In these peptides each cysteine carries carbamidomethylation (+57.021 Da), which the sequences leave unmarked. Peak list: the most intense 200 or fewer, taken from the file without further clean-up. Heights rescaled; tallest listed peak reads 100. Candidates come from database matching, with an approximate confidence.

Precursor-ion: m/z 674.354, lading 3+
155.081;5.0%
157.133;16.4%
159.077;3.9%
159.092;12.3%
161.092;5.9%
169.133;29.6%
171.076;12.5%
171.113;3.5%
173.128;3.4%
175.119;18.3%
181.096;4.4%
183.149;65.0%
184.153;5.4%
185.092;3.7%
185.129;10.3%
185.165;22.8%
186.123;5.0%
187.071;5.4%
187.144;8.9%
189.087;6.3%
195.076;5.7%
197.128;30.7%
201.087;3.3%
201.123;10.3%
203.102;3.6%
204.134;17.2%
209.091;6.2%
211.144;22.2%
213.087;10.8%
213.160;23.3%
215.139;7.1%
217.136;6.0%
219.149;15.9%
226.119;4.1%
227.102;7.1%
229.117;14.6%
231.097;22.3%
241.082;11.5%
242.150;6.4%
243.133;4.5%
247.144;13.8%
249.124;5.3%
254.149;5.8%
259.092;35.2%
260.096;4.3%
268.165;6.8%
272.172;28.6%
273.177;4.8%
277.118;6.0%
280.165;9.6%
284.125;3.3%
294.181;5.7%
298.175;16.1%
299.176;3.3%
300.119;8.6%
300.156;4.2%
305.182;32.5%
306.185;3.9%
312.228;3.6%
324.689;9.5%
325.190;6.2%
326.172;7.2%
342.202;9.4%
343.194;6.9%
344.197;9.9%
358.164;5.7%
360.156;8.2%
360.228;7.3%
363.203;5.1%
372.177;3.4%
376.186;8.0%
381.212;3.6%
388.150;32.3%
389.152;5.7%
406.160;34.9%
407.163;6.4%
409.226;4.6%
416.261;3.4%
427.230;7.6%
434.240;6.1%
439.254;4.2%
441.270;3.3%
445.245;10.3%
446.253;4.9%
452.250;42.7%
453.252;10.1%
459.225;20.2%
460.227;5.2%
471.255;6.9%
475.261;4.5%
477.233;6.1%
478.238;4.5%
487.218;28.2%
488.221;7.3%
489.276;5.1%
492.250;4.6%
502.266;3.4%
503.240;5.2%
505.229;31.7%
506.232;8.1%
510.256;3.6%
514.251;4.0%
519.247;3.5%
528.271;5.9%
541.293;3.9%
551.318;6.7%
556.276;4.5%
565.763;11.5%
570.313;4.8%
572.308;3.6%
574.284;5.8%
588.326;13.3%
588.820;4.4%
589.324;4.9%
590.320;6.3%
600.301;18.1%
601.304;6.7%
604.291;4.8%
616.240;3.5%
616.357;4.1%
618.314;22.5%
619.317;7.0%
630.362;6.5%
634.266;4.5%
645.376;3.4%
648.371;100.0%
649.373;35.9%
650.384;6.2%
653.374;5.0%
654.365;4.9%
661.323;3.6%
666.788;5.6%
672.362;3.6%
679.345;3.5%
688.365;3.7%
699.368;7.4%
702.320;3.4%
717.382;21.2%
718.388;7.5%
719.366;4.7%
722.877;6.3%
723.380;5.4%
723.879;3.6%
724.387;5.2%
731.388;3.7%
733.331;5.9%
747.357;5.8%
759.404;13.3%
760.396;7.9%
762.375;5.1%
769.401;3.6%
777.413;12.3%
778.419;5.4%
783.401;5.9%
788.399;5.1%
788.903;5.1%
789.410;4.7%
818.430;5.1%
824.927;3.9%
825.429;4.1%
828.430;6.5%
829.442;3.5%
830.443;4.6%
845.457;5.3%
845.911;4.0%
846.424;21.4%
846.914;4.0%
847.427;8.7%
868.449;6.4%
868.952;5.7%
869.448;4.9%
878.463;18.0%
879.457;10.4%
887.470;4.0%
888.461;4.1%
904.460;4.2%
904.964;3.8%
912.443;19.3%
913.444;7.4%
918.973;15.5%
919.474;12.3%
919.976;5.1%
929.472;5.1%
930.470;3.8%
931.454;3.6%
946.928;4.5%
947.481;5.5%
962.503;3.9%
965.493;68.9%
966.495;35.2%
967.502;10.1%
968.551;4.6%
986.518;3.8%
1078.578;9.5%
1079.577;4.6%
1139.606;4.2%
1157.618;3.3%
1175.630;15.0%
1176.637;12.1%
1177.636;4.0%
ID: EEFVIVEPISTEPVFTGK
ID confidence: 0.99
Modifications: none; Theoretical neutral mass: 2020.0405 Da; Bonds covered: 15 of 17; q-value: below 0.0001; Taxon: Ruegeria pomeroyi; Order not shown by the fragments: G17-K18
Peaks accounted for: internal TG 159.077, internal ST-CO 161.092, internal PV-CO 169.133, internal ST-H2O 171.076, internal IS-CO 173.128, internal PI-CO 183.149, internal PI-CO M+1 184.153, internal VI-CO 185.165, y(2)-H2O 186.123, internal ST 189.087, internal PV 197.128, internal IS 201.123, y(2) 204.134, internal EP-H2O 209.091, internal PI 211.144, internal VI 213.160, internal FV-CO 219.149, internal EP 227.102, internal VE 229.117, a(2) 231.097, b(2)-H2O 241.082, internal FV 247.144, internal FT 249.124, b(2) 259.092, b(2) M+1 260.096, internal EF 277.118, internal PIS-H2O 280.165, internal PIS 298.175, internal PIS M+1 299.176, y(3) 305.182, y(3) M+1 306.185, internal VIV 312.228, y(6)(2+) 324.689, y(6)(2+) M+1 325.190, internal VEP 326.172, internal IVE 342.202, internal PVF 344.197, internal FVI 360.228, internal EFV 376.186, b(3)-H2O 388.150, b(3)-H2O M+1 389.152, b(3) 406.160, b(3) M+1 407.163, y(4)-H2O 434.240, internal IVEP 439.254, internal VIVE 441.270, internal PVFT 445.245, internal PVFT M+1 446.253, y(4) 452.250, y(4) M+1 453.252, a(4) 477.233, b(4)-H2O 487.218, b(4)-H2O M+1 488.221, internal PVFTG 502.266, b(4) 505.229, b(4) M+1 506.232, y(5) 551.318, y(16)(3+) 588.326, a(5) 590.320, b(5)-H2O 600.301, b(5)-H2O M+1 601.304, b(5) 618.314, b(5) M+1 619.317, y(6)-H2O 630.362, y(6) 648.371, y(6) M+1 649.373, b(6)-H2O 699.368, b(6) 717.382, b(6) M+1 718.388, y(7)-H2O 759.404, y(7) 777.413, y(7) M+1 778.419, a(7) 818.430, b(7) 846.424, b(7) M+1 847.427, y(8) 878.463, y(9)-H2O 947.481, y(9) 965.493, y(9) M+1 966.495, y(9) M+2 967.502, y(10) 1078.578, y(10) M+1 1079.577, y(11)-H2O 1157.618, y(11) 1175.630, y(11) M+1 1176.637, y(11) M+2 1177.636

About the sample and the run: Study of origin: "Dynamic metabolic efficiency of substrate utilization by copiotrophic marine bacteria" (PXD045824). The study's record names Alteromonas macleodii and Ruegeria pomeroyi DSS-3. Sample conditions: strain: DSS-3; material: cells; medium: glucose + acetate. Proteins were subjected to digestion with trypsin. The experiment used Orbitrap Fusion as its mass spectrometer.